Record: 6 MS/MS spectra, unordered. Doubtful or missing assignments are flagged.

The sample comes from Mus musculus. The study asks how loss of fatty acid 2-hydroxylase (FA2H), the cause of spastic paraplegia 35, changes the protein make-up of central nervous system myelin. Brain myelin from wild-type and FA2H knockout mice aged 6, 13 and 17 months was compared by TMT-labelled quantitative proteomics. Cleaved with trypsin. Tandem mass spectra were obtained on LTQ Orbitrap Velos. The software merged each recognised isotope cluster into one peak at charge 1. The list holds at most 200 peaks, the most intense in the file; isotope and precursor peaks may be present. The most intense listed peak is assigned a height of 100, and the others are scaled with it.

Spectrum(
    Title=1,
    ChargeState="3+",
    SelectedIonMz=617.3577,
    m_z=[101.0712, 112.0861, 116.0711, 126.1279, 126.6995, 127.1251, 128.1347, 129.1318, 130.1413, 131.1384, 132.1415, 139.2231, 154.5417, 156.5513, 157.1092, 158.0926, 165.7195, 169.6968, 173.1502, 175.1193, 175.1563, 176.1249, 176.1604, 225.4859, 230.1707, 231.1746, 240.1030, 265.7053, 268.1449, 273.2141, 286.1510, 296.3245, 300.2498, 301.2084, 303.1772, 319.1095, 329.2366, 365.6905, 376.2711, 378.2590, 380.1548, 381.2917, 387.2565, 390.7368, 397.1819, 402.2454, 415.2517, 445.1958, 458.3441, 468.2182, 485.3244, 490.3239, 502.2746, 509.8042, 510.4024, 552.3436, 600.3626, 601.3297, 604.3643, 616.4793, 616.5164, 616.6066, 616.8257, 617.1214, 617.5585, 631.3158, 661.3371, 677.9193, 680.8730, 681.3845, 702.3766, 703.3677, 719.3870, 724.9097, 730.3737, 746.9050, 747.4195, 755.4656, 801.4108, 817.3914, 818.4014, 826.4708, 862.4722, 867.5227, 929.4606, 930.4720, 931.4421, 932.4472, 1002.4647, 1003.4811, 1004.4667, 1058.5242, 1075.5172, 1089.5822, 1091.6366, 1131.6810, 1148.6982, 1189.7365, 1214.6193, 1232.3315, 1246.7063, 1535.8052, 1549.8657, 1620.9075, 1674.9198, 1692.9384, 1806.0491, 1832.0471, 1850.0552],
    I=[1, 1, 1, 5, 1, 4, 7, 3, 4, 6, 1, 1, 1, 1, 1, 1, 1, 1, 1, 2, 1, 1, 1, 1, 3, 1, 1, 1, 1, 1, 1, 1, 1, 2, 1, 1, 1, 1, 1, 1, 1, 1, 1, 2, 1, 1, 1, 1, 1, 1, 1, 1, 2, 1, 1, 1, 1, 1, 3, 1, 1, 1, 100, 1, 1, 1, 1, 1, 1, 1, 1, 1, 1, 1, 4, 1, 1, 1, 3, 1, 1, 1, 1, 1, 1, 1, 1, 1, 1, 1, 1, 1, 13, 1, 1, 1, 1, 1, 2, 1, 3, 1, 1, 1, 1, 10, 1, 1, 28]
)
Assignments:
490.3239: y2 +NK(+229.16)
604.3643: y3 +N
719.3870: y4 +N(+0.98)
1189.7365: y6 +K(+229.16)L
724.9097: y9²⁺ +SGD
1549.8657: y10 +T
301.2084: b1 +(+229.16)-A
661.3371: b5
509.8042: b6²⁺ +K(+229.16)
1131.6810: b7 +L
1246.7063: b8 +N(+0.98)
680.8730: b9²⁺ +N
273.2141: a1
1850.0552: precursor
230.1707: tag ion
126.1279: reporter
127.1251: reporter
128.1347: reporter
129.1318: reporter
130.1413: reporter
131.1384: reporter
132.1415: reporter isotope
231.1746: tag ion isotope
Sequence: (+229.16)-ATSGDK(+229.16)LN(+0.98)NNK(+229.16), 0.90

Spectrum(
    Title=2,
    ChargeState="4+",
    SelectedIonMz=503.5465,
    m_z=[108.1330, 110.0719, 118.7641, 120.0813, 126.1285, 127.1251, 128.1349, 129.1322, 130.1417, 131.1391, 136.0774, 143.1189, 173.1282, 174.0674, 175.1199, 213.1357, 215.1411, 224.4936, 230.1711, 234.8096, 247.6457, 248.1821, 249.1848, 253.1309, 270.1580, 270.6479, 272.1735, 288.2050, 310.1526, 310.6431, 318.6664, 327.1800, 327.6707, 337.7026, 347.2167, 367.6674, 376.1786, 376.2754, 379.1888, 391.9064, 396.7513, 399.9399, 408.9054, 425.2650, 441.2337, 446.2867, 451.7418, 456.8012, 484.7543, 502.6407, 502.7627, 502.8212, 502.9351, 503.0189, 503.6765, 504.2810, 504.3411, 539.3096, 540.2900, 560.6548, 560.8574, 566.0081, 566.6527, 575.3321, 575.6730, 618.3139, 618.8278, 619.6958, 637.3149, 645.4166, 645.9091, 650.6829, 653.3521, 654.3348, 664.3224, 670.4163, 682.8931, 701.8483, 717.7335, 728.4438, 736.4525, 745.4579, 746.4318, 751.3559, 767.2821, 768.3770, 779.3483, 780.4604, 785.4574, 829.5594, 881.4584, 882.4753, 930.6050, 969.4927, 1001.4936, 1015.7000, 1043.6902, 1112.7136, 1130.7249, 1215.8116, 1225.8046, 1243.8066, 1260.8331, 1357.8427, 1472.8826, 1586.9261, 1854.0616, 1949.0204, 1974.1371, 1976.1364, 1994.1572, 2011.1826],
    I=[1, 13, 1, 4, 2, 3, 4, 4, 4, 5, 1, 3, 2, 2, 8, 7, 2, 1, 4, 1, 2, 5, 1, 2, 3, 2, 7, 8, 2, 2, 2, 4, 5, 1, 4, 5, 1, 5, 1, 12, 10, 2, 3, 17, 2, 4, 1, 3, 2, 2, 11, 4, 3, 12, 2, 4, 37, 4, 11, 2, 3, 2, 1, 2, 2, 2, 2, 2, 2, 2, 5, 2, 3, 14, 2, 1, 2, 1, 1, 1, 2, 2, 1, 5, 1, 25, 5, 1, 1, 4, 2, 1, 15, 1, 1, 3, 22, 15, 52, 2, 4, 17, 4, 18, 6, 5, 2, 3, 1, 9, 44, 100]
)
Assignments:
175.1199: y1 +R
288.2050: y2 +L
425.2650: y3 +H
213.1357: y3²⁺
540.2900: y4 +N(+0.98)
270.6479: y4²⁺
654.3348: y5 +N
327.6707: y5²⁺
768.3770: y6 +N
881.4584: y7 +L
441.2337: y7²⁺
484.7543: y8²⁺ +S
829.5594: b3 +(+229.16)-K(+229.16)LE
930.6050: b4 +T
1043.6902: b5 +L
1130.7249: b6 +S
1243.8066: b7 +L
1357.8427: b8 +N
736.4525: b9²⁺ +N
1586.9261: b10 +N(+0.98)
575.3321: b11³⁺ +H
637.3149: y5-NH3
751.3559: y6-NH3
376.1786: y6-NH3²⁺
456.8012: b4-H2O²⁺
1112.7136: b6-H2O
1225.8046: b7-H2O
670.4163: b8-H2O²⁺
785.4574: b10-NH3²⁺
1015.7000: a5
1215.8116: a7
2011.1826: precursor
215.1411: int. TL
110.0719: imm. H
230.1711: tag ion
126.1285: reporter
127.1251: reporter
128.1349: reporter
129.1322: reporter
130.1417: reporter
131.1391: reporter
Sequence: (+229.16)-K(+229.16)LETLSLNNN(+0.98)HLR, 0.90 or (+229.16)-K(+229.16)LETLSLNN(+0.98)NHLR, 0.05
Same sequence; the site is what is uncertain.

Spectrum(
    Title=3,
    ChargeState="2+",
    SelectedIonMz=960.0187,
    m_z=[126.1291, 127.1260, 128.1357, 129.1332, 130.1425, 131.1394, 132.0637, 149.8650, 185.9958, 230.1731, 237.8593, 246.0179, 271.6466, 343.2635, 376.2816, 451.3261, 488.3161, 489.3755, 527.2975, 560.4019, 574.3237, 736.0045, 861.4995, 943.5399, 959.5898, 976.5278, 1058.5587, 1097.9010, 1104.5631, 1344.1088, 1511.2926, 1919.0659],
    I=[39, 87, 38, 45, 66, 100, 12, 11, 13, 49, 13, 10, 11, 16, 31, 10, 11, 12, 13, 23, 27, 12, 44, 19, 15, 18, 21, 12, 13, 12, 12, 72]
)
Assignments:
376.2816: y1 +K(+229.16)
560.4019: y3 +AI
861.4995: y6 +GED
976.5278: y7 +N(+0.98)
1104.5631: y8 +Q
343.2635: b1 +(+229.16)-L
574.3237: b3 +GC(+71.04)
943.5399: b7
1058.5587: b8 +N(+0.98)
230.1731: tag ion
126.1291: reporter
127.1260: reporter
128.1357: reporter
129.1332: reporter
130.1425: reporter
131.1394: reporter
Sequence: (+229.16)-LGC(+71.04)VAAQN(+0.98)GEDAIK(+229.16), 0.90

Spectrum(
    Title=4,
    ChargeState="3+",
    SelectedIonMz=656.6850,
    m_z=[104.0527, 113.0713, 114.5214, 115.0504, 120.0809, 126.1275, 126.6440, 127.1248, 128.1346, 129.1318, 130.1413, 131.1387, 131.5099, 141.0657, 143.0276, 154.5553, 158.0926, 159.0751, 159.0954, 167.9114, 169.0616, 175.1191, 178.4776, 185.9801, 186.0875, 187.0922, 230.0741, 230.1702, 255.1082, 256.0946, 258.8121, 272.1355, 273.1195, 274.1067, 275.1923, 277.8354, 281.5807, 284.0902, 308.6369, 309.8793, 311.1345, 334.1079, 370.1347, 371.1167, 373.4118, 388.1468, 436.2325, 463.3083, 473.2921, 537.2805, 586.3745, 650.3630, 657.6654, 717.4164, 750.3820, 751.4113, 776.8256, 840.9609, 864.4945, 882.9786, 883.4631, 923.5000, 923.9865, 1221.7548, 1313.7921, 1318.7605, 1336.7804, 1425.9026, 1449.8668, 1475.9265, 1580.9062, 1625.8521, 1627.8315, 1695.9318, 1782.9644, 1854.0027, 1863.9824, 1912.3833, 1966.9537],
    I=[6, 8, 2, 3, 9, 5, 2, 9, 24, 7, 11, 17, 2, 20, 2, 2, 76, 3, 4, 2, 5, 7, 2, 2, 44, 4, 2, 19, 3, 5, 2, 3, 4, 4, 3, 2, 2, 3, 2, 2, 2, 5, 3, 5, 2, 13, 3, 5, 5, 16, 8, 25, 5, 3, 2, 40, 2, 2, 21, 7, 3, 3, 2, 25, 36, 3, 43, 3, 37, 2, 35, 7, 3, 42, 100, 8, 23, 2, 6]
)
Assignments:
175.1191: y1 +R
436.2325: y3 +FN
537.2805: y4 +T
650.3630: y5 +L
751.4113: y6 +T
864.4945: y7 +L
1221.7548: y8 +K(+229.16)
1336.7804: y9 +D
1449.8668: y10 +I
1580.9062: y11 +M
1695.9318: y12 +D
1782.9644: y13 +S
1854.0027: y14 +A
186.0875: b2 +NA
273.1195: b3 +S
388.1468: b4 +D
272.1355: y2-NH3
1318.7605: y9-H2O
882.9786: y13-H2O²⁺
169.0616: b2-NH3
255.1082: b3-H2O
256.0946: b3-NH3
370.1347: b4-H2O
371.1167: b4-NH3
158.0926: a2
141.0657: int. AS-H2O
159.0751: int. AS
334.1079: int. SDM
473.2921: int. DK(+229.16)
586.3745: int. IDK(+229.16)
717.4164: int. MIDK(+229.16)
104.0527: imm. M
120.0809: imm. F
230.1702: tag ion
126.1275: reporter
127.1248: reporter
128.1346: reporter
129.1318: reporter
130.1413: reporter
131.1387: reporter
159.0954: a2 isotope
187.0922: b2 isotope
Sequence: NASDMIDK(+229.16)LTLTFNR, 0.99

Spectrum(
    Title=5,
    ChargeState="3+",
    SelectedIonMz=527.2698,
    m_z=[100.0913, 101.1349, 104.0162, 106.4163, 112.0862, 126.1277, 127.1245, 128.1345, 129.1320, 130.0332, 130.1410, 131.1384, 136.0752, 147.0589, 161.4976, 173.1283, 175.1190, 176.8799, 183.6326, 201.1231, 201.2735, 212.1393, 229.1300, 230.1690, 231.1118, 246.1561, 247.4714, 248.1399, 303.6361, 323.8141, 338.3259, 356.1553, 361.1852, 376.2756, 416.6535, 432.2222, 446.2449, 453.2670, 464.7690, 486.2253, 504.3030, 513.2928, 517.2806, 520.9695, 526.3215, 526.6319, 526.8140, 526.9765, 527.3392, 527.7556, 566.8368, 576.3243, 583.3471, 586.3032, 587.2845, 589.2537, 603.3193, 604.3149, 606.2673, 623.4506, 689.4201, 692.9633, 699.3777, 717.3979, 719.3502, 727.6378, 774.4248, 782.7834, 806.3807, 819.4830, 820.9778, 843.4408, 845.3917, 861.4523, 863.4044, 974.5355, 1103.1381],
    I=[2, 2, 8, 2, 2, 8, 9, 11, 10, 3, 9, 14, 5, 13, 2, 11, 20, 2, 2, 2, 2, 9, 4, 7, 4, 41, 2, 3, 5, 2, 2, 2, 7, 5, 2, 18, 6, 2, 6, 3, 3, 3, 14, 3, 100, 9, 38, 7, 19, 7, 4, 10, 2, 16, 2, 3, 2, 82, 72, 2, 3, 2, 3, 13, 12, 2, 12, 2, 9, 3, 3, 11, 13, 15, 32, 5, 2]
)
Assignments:
175.1190: y1 +R
246.1561: y2 +A
361.1852: y3 +D
432.2222: y4 +A
606.2673: y5 +C(+71.04)
303.6361: y5²⁺
719.3502: y6 +L
806.3807: y7 +S
863.4044: y8 +G
446.2449: b2 +(+229.16)-TS(+27.99)
517.2806: b3 +A
604.3149: b4 +S
717.3979: b5 +I
774.4248: b6 +G
861.4523: b7 +S
974.5355: b8 +L
229.1300: y2-NH3
845.3917: y8-H2O
586.3032: b4-H2O
843.4408: b7-H2O
173.1283: int. SI-CO
201.1231: int. SI
112.0862: imm. R-NH3
230.1690: tag ion
126.1277: reporter
127.1245: reporter
128.1345: reporter
129.1320: reporter
130.1410: reporter
131.1384: reporter
Sequence: (+229.16)-TS(+27.99)ASIGSLC(+71.04)ADAR, 0.60 or (+229.16)-T(+27.99)SASIGSLC(+71.04)ADAR, 0.30
Same sequence; the site is what is uncertain.

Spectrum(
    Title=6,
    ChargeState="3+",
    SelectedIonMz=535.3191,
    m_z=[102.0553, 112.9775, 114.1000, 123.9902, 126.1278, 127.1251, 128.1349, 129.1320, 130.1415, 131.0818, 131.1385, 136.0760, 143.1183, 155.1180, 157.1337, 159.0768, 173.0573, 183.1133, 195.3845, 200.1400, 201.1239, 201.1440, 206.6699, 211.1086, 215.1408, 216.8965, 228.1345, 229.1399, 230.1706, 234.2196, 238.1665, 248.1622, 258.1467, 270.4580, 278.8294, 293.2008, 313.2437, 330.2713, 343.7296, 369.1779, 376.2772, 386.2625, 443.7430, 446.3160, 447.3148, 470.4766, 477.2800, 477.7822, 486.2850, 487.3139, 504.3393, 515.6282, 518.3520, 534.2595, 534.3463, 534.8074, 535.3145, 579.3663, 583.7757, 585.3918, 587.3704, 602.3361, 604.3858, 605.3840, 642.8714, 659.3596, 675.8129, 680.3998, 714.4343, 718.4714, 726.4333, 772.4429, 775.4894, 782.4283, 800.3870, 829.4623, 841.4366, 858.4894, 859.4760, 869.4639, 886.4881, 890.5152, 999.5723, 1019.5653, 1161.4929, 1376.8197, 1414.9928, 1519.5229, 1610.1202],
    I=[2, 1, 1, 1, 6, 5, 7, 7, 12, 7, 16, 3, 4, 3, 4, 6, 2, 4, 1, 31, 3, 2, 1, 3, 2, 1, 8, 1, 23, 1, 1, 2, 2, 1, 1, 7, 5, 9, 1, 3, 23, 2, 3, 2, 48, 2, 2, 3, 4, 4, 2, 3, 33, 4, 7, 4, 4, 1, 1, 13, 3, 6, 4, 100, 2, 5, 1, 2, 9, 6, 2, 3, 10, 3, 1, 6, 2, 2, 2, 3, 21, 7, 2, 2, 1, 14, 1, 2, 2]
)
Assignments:
376.2772: y1 +K(+229.16)
447.3148: y2 +A
518.3520: y3 +A
605.3840: y4 +S
718.4714: y5 +I
775.4894: y6 +G
890.5152: y7 +D
1019.5653: y8 +E
1376.8197: y9 +K(+229.16)
228.1345: b2 +NL
585.3918: b3 +K(+229.16)
293.2008: b3²⁺
714.4343: b4 +E
829.4623: b5 +D
886.4881: b6 +G
443.7430: b6²⁺
999.5723: b7 +I
587.3704: y4-H2O
680.3998: y9-NH3²⁺
211.1086: b2-NH3
869.4639: b6-NH3
200.1400: a2
858.4894: a6
131.0818: int. SA-CO
159.0768: int. SA
173.0573: int. DG
183.1133: int. IS-H2O
201.1239: int. IS
258.1467: int. GIS
602.3361: int. K(+229.16)ED
659.3596: int. K(+229.16)EDG
102.0553: imm. E
230.1706: tag ion
126.1278: reporter
127.1251: reporter
128.1349: reporter
129.1320: reporter
130.1415: reporter
131.1385: reporter
201.1440: a2 isotope
229.1399: b2 isotope
Sequence: NLK(+229.16)EDGISAAK(+229.16), 0.99